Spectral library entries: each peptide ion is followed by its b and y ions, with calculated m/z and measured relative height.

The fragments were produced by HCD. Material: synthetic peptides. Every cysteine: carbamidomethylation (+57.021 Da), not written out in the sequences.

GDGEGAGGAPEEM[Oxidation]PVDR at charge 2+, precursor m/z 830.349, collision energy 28
175.119  4 "y1"; 230.077  2 "b3"
290.146  5 "y2"; 359.120  4 "b4"
486.267  21 "y4"; 487.178  9 "b6"
494.724  10 "y8++"; 544.200  2 "b7"
633.302  7 "y5"; 651.293  3 "y13++"
672.258  18 "b9"; 762.345  6 "y6"
988.440  100 "y8"; 1027.396  3 "b12"
1059.478  10 "y9"; 1116.499  12 "y10"
1173.521  37 "y11"; 1244.558  6 "y12"
1301.579  10 "y13"

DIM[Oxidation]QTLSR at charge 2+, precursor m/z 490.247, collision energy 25
175.119  14 "y1"; 229.118  44 "b2"
262.151  21 "y2"; 375.235  21 "y3"
376.154  13 "b3"; 376.192  100 "y6++"
432.734  13 "y7++"; 476.283  35 "y4"
604.341  71 "y5"; 605.260  3 "b5"
751.377  94 "y6"

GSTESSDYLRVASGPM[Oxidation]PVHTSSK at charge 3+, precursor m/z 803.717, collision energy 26
147.113  9 "y1"; 378.206  11 "y7++"
500.250  23 "y9++"; 528.761  24 "y10++"
572.277  20 "y11++"; 607.795  8 "y12++"
755.405  35 "y7"; 873.454  16 "y16++"
930.967  19 "y17++"; 974.483  66 "y18++"
999.493  9 "y9"; 1017.999  100 "y19++"
1056.514  16 "y10"; 1082.521  43 "y20++"
1133.044  10 "y21++"; 1143.546  20 "y11"
1266.596  17 "b12"; 1410.650  13 "b14"

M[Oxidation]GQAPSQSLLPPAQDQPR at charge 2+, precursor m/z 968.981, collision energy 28
175.119  3 "y1"; 205.064  1 "b2"
272.172  5 "y2"; 333.123  9 "b3"
400.230  4 "y3"; 404.160  11 "b4"
515.257  1 "y4"; 588.245  1 "b6"
643.316  2 "y5"; 716.303  3 "b7"
767.405  4 "y14++"; 802.923  3 "y15++"
803.335  1 "b8"; 811.406  4 "y7"
908.458  100 "y8"; 916.419  4 "b9"
1021.543  11 "y9"; 1029.503  19 "b10"
1126.556  2 "b11"; 1134.627  4 "y10"
1221.659  6 "y11"; 1349.717  1 "y12"
1533.802  9 "y14"; 1604.839  1 "y15"

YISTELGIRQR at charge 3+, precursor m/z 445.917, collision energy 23
175.119  1 "y1"; 277.155  7 "b2"
364.187  1 "b3"; 371.738  1 "y6++"
436.259  1 "y7++"; 486.783  3 "y8++"
530.299  100 "y9++"; 586.841  10 "y10++"

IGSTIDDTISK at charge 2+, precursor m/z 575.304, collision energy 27
147.113  6 "y1"; 171.113  64 "b2"
234.145  24 "y2"; 258.145  21 "b3"
347.229  5 "y3"; 359.193  13 "b4"
396.211  7 "y7++"; 446.735  5 "y8++"
448.277  13 "y4"; 490.251  12 "y9++"
518.761  2 "y10++"; 563.304  16 "y5"
587.304  2 "b6"; 678.330  77 "y6"
702.330  2 "b7"; 791.415  59 "y7"
803.378  2 "b8"; 892.462  32 "y8"
916.462  1 "b9"; 979.494  52 "y9"
1003.494  1 "b10"; 1036.516  100 "y10"

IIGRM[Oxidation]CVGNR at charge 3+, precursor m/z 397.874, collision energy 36
175.119  100 "y1"; 227.175  10 "b2"
289.162  3 "y2"; 346.183  58 "y3"
445.252  47 "y4"; 452.231  26 "b8++"
483.224  36 "y8++"; 539.766  24 "y9++"
605.282  39 "y5"

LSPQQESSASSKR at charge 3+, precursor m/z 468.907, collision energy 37
175.119  50 "y1"; 195.627  4 "y3++"
201.123  35 "b2"; 239.143  16 "y4++"
274.661  15 "y5++"; 303.214  11 "y2"
318.177  11 "y6++"; 361.693  14 "y7++"
390.246  35 "y3"; 426.215  8 "y8++"
477.278  100 "y4"; 490.244  11 "y9++"
548.315  58 "y5"; 554.273  12 "y10++"
602.799  36 "y11++"; 635.347  47 "y6"
646.315  6 "y12++"; 683.336  1 "b6"
722.379  66 "y7"; 851.422  51 "y8"
979.480  67 "y9"; 1107.539  12 "y10"

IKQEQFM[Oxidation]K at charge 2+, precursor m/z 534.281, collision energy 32
147.113  15 "y1"; 242.186  32 "b2"
294.148  16 "y2"; 370.245  17 "b3"
413.692  2 "y6++"; 441.217  18 "y3"
461.229  1 "b7++"; 477.739  100 "y7++"
499.287  2 "b4"; 569.275  14 "y4"
627.346  3 "b5"; 698.318  32 "y5"
774.414  5 "b6"; 826.376  93 "y6"
921.450  4 "b7"; 954.471  15 "y7"

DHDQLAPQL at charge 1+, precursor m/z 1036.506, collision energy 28
253.093  9 "b2"; 357.213  13 "y3"
368.120  8 "b3"; 428.250  3 "y4"
496.179  27 "b4"; 609.263  46 "b5"
680.300  100 "b6"; 777.353  6 "b7"
905.411  7 "b8"

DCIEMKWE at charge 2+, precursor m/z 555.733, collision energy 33
148.060  34 "y1"; 276.065  100 "b2"
334.140  26 "y2"; 389.149  6 "b3"
462.235  32 "y3"; 518.192  11 "b4"
593.275  25 "y4"; 649.232  1 "b5"
722.318  28 "y5"; 835.402  16 "y6"
963.406  3 "b7"

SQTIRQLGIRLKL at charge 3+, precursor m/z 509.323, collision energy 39
132.102  8 "y1"; 187.144  10 "y3++"
216.098  21 "b2"; 260.197  5 "y2"
317.146  3 "b3"; 350.247  1 "y6++"
373.281  2 "y3"; 499.293  4 "b9++"
529.382  4 "y4"; 548.869  12 "y9++"
577.344  4 "b10++"; 605.411  20 "y10++"
655.935  100 "y11++"; 697.933  11 "b12++"
699.488  24 "y6"; 714.389  4 "b6"
719.964  8 "y12++"; 812.572  6 "y7"
884.495  1 "b8"; 940.630  6 "y8"
997.579  1 "b9"